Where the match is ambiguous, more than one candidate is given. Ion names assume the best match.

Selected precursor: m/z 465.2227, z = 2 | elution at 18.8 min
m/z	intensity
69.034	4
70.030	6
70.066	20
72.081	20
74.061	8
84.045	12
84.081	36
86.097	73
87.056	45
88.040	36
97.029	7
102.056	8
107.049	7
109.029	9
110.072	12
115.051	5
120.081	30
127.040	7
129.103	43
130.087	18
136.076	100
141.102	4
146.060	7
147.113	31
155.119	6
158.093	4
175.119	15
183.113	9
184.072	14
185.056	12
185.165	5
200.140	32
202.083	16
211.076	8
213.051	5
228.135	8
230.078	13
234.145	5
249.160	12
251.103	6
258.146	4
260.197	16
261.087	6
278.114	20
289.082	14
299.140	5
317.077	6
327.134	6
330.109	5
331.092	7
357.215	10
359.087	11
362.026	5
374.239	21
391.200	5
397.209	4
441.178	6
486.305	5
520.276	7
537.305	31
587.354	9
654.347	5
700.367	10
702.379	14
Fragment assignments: 147.113: y1; 260.197: y2; 374.239: y3; 537.305: y4; 700.367: y5; 230.078: b2; 129.103: y1-H2O; 130.087: y1-NH3; 357.215: y3-NH3; 520.276: y4-NH3; 213.051: b2-NH3; 87.056: a1; 202.083: a2; 200.140: internal NL-CO; 228.135: internal NL; 278.114: internal YN; 299.140: internal YY-CO; 327.134: internal YY; 391.200: internal YNL; 441.178: internal YYN; 84.081: immonium K-NH3; 86.097: immonium L/I; 88.040: immonium D; 136.076: immonium Y
Possible identities:
  NDYYNLK	0.99
Elemental formula: C42H60N10O14
Mass error: +1.9 ppm
Intensity explained: 62%
Backbone bonds with an ion: 5 of 6
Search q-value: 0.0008
Organism: Plasmodium falciparum
Observed mass: 928.431 Da
Order taken from the database: N1-D2

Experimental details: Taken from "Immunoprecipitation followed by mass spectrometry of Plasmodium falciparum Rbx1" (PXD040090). Sample from Plasmodium falciparum 3D7. Proteins were cut into peptides with trypsin. Measured on Q Exactive HF (HCD).